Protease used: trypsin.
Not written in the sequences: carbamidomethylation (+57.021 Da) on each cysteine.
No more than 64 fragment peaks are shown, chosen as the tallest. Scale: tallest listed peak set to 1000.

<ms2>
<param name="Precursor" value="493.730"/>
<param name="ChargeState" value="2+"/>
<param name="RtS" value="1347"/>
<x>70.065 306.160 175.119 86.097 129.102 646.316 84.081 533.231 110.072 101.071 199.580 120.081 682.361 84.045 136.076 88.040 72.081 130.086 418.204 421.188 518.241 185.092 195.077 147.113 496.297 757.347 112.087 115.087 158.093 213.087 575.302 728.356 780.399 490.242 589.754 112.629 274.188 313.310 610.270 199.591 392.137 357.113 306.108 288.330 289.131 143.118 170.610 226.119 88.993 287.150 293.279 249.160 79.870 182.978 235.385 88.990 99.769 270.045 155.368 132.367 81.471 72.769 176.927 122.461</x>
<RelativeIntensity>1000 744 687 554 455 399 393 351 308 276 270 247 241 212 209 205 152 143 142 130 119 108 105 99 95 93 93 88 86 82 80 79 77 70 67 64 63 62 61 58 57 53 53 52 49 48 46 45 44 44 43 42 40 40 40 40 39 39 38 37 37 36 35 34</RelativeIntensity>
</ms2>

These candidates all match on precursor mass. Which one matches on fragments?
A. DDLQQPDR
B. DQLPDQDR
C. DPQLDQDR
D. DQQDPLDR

C fits best. Series b and y, matched ions: 1 for A, 3 for B, 5 for C and 1 for D.

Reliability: very high
Fragment assignments: 70.065 imm P, 84.045 imm Q-NH3, 86.097 imm L/I, 88.040 a1, 101.071 imm Q, 112.087 imm R-NH3, 158.093 y1-NH3, 175.119 y1, 185.092 a2, 195.077 b2-H2O, 213.087 b2, 418.204 y3, 533.231 y4, 646.316 y5, 757.347 y6-NH3